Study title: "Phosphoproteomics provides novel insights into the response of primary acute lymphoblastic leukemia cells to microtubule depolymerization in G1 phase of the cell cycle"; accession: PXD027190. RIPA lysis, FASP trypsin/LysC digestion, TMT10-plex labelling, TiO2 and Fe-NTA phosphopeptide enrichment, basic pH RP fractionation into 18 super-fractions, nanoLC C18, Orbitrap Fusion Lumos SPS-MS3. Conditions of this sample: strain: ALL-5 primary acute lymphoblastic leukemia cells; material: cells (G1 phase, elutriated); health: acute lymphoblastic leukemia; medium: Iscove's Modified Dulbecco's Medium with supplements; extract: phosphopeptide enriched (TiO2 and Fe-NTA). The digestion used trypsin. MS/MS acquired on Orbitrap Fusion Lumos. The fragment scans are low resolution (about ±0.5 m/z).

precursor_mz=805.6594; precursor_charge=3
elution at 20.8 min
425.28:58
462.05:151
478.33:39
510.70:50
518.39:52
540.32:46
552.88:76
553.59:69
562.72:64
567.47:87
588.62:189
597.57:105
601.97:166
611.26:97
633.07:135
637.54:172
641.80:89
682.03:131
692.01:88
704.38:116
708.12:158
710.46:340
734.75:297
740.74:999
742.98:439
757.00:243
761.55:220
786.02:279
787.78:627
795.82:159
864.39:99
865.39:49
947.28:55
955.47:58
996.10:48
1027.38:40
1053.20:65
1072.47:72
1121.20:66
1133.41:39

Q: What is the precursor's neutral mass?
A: Neutral mass = 3 × (m/z − 1.00728) = 2413.956 Da.

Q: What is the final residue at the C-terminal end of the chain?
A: Arginine, R.

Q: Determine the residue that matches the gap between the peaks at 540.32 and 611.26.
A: The residue matching the gap of 70.94 is alanine (A), residue mass 71.04.

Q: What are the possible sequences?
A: (tmt)-HQQDS(ph)DLSAAC(cam)S(ph)DADLHR (90%) / (tmt)-HQQDS(ph)DLS(ph)AAC(cam)SDADLHR (10%)
Localization is not certain.

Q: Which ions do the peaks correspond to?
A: 710.46 (a4) | 637.54 (b9-H2O²⁺) | 462.05 (b6-H3PO4²⁺) | 633.07 (b10-H3PO4²⁺ or y11-H2O²⁺) | 682.03 (b10²⁺) | 597.57 (b9-H3PO4²⁺) | 611.26 (y5) | 641.80 (y11²⁺) | 567.47 (b7²⁺) | 1121.20 (b17²⁺) | 562.72 (y9²⁺) | 425.28 (y3) | 955.47 (y8-H3PO4) | 947.28 (b15-H3PO4²⁺) | 518.39 (b7-H3PO4²⁺) | 510.70 (b6²⁺) | 996.10 (b15²⁺) | 540.32 (y4) | 1133.41 (b7)